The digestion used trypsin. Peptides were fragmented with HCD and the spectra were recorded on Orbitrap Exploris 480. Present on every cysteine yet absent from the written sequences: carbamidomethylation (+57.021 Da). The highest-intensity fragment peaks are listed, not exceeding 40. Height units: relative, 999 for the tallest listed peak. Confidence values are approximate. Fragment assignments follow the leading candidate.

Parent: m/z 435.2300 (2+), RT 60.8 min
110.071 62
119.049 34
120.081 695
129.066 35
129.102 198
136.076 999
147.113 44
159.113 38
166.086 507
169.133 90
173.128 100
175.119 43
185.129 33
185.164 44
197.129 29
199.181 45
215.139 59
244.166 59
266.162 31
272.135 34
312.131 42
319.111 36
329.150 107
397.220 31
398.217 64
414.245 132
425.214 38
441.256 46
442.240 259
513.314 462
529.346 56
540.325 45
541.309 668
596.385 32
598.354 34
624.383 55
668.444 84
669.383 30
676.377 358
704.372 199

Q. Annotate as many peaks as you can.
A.
immonium Y 136.076
immonium F 120.081
b(5)+ 541.309
y(1)+ 166.086
a(5)+ 513.314
a(6)+ 676.377
b(4)+ 442.240
b(6)+ 704.372
a(4)+ 414.245
y(2)+ 329.150
b(3)-NH3+ 312.131
b(4)-NH3+ 425.214
b(2)+ 272.135

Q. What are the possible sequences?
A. DRGIVYF
Probability: 85%
Other possibilities: n/a

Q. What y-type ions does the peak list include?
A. y1 and y2.

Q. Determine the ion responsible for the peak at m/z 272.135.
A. At m/z 272.135: b(2)+, corresponding to the first 2 residues (DR), charge 1+.

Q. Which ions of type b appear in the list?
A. b2, b4, b5 and b6.

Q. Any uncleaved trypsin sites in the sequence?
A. No cut occurred after R2, so the count is 1.